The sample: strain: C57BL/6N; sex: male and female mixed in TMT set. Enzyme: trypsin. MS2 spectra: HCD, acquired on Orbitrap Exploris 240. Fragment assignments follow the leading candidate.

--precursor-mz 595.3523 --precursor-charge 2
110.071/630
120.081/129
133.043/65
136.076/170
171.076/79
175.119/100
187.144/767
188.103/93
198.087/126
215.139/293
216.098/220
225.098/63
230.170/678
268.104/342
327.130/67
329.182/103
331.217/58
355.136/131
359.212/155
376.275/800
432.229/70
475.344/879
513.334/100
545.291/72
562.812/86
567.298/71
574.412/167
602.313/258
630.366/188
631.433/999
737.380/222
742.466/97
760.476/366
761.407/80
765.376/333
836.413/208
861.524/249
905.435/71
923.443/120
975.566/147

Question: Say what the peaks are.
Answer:
376.275 → y1
475.344 → y2
574.412 → y3
631.433 → y4
760.476 → y5
861.524 → y6
975.566 → y7
215.139 → b2
329.182 → b3
742.466 → y5-H2O
187.144 → a2
188.103 → internal NT-CO
198.087 → internal NT-H2O
216.098 → internal NT
230.170 → cleaved tag

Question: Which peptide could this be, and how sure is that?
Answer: TLNTEGVVK(tmt) [0.99]

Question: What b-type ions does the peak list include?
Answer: b2 and b3.

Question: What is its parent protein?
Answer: Coagulation factor XIII A chain (F13a1, Q8BH61), residues 506 to 514.

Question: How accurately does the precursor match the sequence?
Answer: Using the theoretical m/z of 595.3531, one obtains an error of -1.4 ppm.